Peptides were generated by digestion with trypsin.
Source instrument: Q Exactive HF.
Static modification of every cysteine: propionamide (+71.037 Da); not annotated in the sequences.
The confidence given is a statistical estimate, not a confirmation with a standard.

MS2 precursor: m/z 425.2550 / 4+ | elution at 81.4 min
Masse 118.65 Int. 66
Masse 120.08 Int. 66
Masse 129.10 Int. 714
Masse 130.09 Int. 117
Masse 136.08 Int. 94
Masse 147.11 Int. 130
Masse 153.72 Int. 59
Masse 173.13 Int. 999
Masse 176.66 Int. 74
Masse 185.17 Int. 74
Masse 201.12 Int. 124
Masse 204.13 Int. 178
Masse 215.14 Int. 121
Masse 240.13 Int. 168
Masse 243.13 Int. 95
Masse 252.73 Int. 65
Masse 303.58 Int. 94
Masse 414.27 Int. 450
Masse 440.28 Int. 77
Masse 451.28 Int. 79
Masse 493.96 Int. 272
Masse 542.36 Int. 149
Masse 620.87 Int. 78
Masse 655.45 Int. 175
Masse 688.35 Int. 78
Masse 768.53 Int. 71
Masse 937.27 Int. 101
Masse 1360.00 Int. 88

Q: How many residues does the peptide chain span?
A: It has 15 residues.

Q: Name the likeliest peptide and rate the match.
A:
#1 SLEKETLELLKPIGK	0.99

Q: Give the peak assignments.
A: 147.11 y1, 204.13 y2, 414.27 y4, 542.36 y5, 655.45 y6, 768.53 y7, 620.87 y11²⁺, 201.12 b2, 688.35 b6, 129.10 y1-H2O, 130.09 y1-NH3, 440.28 y8-H2O²⁺, 173.13 a2, 215.14 internal TL, 243.13 internal LE

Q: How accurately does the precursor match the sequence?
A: The theoretical m/z is 425.2566, which gives an error of -3.9 ppm.

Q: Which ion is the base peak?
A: m/z 173.13 represents a2, namely the first 2 residues (SL), charge 1+, minus CO.